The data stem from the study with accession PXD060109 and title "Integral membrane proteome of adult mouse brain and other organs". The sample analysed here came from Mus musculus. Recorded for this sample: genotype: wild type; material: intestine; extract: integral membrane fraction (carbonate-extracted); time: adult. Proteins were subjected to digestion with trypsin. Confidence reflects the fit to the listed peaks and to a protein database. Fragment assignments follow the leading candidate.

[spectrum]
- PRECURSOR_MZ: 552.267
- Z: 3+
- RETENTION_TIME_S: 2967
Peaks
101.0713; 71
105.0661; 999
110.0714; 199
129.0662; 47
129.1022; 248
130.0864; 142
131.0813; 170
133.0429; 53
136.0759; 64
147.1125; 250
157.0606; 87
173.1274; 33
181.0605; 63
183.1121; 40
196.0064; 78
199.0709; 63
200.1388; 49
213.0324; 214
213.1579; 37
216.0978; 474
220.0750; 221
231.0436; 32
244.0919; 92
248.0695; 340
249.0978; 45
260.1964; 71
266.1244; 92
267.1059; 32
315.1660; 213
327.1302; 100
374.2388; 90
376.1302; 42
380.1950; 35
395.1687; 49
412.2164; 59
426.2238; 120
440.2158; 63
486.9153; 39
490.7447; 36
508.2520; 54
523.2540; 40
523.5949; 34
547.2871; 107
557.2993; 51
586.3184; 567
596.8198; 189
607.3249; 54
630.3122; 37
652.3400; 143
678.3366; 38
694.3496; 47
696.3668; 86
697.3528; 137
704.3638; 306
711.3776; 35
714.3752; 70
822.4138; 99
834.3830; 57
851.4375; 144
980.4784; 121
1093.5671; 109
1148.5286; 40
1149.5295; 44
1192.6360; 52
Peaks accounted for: y1 +K = 147.1125 | y2 +I = 260.1964 | y3 +N = 374.2388 | y5 +PD = 586.3184 | y6 +Q = 714.3752 | y7 +H = 851.4375 | y7^2 = 426.2238 | y8 +E = 980.4784 | y8^2 = 490.7447 | y9 +L = 1093.5671 | y9^2 = 547.2871 | y10 +V = 1192.6360 | y10^2 = 596.8198 | y12^2 +SQ = 704.3638 | y13^3 +C[+57.0215] = 523.2540 | b2 +SC[+57.0215] = 248.0695 | y1-H2O = 129.1022 | y1-NH3 = 130.0864 | y6-H2O = 696.3668 | y6-NH3 = 697.3528 | y11-NH3^2 = 652.3400 | a2 = 220.0750 | internal VL = 213.1579 | internal SQ = 216.0978 | internal EH-H2O = 249.0978 | internal HQ = 266.1244 | internal EH = 267.1059 | internal SQV = 315.1660 | internal PDN = 327.1302 | internal C[+57.0215]SQ = 376.1302 | internal LEH = 380.1950 | internal EHQ = 395.1687 | internal PDNI = 440.2158 | internal LEHQ = 508.2520 | imm(Q) = 101.0713 | imm(H) = 110.0714 | imm(C(cam)) = 133.0429
Peptide: SC[+57.0215]SQVLEHQPDNIK
How sure: 0.99
Modified residues: carbamidomethylation on C2
Molecular formula: C68H111N21O25S
Calculated monoisotopic mass: 1653.7781 Da
Intensity explained: 66%
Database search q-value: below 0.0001
Source protein: Peptidyl-prolyl cis-trans isomerase FKBP8 (Fkbp8, O35465)
Species: Mus musculus